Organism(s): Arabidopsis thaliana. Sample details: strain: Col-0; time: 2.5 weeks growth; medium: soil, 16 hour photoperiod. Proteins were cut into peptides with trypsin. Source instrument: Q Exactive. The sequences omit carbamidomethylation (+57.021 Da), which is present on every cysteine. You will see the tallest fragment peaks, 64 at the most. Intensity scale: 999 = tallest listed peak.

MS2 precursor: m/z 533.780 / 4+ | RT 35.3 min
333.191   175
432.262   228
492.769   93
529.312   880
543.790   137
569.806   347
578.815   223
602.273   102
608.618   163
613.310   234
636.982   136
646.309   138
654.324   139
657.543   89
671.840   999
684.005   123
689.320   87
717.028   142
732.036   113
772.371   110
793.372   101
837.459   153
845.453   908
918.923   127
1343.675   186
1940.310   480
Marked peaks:
333.191,y3 +SAR
432.262,y4 +V
529.312,y5 +P
837.459,b7
492.769,b8^2 +F
578.815,b10^2 +TA
671.840,b12^2 +AD
569.806,b10-18^2
Plausible peptides: {"STHLRELFTAADFNPVSAR": "probable, 90%"}
Bonds covered: 7 of 18
Neutral mass: 2131.091 Da
Stretches of unproven order: S1-L7, T9-A10, A11-D12, F13-N14, S17-R19